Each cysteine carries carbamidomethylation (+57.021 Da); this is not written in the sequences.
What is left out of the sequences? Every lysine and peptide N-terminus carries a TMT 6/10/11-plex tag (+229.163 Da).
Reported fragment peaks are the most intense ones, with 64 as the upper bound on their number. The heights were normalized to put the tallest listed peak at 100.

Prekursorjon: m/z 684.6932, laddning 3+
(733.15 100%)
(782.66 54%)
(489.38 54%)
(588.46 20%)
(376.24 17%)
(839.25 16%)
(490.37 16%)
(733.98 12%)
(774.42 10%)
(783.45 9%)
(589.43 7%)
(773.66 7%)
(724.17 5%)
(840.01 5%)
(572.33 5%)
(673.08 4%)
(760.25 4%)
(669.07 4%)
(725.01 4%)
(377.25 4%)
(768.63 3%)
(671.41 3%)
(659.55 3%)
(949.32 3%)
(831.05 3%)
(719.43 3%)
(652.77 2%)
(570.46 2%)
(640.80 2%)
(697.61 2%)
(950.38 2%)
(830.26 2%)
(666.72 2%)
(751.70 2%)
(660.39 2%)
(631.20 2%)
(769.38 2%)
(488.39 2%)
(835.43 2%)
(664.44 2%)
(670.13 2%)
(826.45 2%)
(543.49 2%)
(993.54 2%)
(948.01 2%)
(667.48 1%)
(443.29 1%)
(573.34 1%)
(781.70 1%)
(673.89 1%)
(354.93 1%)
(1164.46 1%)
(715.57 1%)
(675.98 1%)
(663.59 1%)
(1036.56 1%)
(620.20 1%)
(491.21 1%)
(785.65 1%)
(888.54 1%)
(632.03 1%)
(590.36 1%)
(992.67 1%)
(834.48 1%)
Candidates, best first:
- NVEFDDSQDNAVLK 99%
Monoisotopic mass: 2051.0577 Da
Backbone bonds with an ion: 7 of 13
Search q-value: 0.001
Precursor neutral mass: 2051.058 Da
Cleavage: one end was not made by the enzyme
Labelled peaks: 376.24 -> y1, 489.38 -> y2, 588.46 -> y3, 659.55 -> y4, 572.33 -> b3, 719.43 -> b4, 949.32 -> b6, 733.15 -> b11^2+, 782.66 -> b12^2+, 839.25 -> b13^2+, 570.46 -> y3-H2O, 377.25 -> y1 isotope, 490.37 -> y2 isotope, 573.34 -> b3 isotope, 589.43 -> y3 isotope, 950.38 -> b6 isotope

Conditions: Sample origin: Mus musculus. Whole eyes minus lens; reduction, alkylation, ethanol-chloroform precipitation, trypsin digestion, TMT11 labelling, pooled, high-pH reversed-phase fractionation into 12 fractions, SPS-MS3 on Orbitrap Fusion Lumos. Peptides were generated by digestion with trypsin. Mass spectrometer: Orbitrap Fusion Lumos. Fragmentation method: CID. Fragment m/z values are accurate only to about 0.5.